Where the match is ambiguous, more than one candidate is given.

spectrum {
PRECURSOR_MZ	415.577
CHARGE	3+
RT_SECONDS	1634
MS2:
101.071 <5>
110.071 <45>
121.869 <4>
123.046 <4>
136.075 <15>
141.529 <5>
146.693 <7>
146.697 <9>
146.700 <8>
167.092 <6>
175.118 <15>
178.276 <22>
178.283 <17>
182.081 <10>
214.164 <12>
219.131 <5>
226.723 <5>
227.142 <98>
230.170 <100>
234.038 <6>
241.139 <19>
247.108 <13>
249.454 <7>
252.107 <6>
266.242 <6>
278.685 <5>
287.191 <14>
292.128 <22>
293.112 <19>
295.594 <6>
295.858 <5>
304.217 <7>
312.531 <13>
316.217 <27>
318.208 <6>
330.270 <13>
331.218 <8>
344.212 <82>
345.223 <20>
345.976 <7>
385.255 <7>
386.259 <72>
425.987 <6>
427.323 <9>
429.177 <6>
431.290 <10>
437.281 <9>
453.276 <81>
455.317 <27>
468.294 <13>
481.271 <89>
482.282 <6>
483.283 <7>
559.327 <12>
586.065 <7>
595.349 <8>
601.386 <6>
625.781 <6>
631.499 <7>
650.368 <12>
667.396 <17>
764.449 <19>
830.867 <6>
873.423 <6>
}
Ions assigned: 182.081: y1 +Y, 667.396: y3 +K(tmt)Q, 764.449: y4 +P, 287.191: b1 +(tmt)-G, 344.212: b2 +G, 481.271: b3 +H, 241.139: b3^2, 468.294: b5^2 +PK(tmt), 292.128: y2-18, 293.112: y2-17, 650.368: y3-17, 316.217: a2, 453.276: a3, 427.323: int. PK(tmt)-28, 455.317: int. PK(tmt), 101.071: imm(Q), 110.071: imm(H), 136.075: imm(Y), 230.170: tag ion
Suggested sequence: (tmt)-GGHPK(tmt)QY 98%
Formula: C51[13C]8H91N13[15N]2O14
Monoisotopic mass: 1243.7079 Da
Backbone bonds with an ion: 6 of 6
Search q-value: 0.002
Measured neutral mass: 1243.709 Da
Peptide ends: one end was not made by the enzyme

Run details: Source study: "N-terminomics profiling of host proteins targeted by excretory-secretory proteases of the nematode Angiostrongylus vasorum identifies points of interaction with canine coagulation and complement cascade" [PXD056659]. The study's record names Canis lupus familiaris and Angiostrongylus vasorum. Sample conditions: material: serum; health: healthy; tmt channels: Angiostrongylus vasorum ESP-treated and PBS control, 5 dogs each; extract: post-polymer N-terminal peptides (TAILS). Digestion was done with trypsin. Mass spectrometer Orbitrap Fusion Lumos, fragmentation HCD.